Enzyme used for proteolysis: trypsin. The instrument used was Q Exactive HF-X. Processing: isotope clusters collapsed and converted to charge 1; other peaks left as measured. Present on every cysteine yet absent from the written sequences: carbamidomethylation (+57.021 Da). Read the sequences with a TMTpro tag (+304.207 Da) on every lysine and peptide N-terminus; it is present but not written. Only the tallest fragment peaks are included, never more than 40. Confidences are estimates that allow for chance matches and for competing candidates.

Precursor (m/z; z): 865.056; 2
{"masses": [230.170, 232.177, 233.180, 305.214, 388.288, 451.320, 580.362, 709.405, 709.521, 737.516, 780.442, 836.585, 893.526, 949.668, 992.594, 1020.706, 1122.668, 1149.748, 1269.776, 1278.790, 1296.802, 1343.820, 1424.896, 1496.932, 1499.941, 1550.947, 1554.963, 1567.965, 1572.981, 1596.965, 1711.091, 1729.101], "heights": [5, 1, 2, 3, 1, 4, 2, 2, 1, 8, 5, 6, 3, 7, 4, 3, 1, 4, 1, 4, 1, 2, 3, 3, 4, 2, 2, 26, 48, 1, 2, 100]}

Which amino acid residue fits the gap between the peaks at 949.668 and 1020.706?
The two peaks differ by 71.038; this matches alanine (A), residue mass 71.037.

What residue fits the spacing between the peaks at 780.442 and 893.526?
The interval measures 113.084 and matches leucine or isoleucine (L/I), residue mass 113.084.

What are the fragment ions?
- 451.32: y1
- 580.36: y2
- 709.41: y3
- 780.44: y4
- 893.53: y5
- 992.59: y6
- 737.52: b1
- 836.59: b2
- 949.67: b3
- 1020.71: b4
- 1149.75: b5
- 1278.79: b6
- 709.52: a1
- 1729.10: p
- 305.21: whole tag

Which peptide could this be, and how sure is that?
1. KVIAEEK [99%]

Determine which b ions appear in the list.
b1, b2, b3, b4, b5 and b6.

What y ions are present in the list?
y1, y2, y3, y4, y5 and y6.

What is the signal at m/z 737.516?
m/z 737.516 represents b1, namely the first residue (K), charge 1+.